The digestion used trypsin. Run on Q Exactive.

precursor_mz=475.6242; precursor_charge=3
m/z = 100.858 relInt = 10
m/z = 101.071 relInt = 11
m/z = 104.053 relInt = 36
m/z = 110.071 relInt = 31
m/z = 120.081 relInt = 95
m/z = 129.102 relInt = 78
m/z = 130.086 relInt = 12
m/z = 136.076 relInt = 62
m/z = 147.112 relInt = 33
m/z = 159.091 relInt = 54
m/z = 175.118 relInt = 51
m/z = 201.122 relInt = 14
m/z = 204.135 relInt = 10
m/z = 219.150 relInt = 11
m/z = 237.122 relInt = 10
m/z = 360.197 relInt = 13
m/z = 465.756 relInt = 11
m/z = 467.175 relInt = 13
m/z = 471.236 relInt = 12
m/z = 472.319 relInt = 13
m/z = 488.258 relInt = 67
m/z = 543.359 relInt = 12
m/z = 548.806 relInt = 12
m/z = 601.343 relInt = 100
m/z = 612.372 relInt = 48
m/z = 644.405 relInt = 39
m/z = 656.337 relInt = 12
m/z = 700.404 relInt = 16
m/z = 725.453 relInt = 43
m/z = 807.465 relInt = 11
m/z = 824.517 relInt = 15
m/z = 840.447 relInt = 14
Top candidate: KLALDALVIQQGR - near certain
Mods: none | Monoisotopic mass: 1423.8511 Da | Mass error: -0.2 ppm | Share of listed intensity explained: 39% | Measured neutral mass: 1423.851 Da | Residues the ladder does not order: K1-A6, Q11-G12
Matched peaks: 101.07 is immonium Q, 175.12 is y1, 360.20 is y3, 471.24 is y4-NH3, 488.26 is y4, 601.34 is y5, 612.37 is b6, 700.40 is y6, 725.45 is b7, 824.52 is b8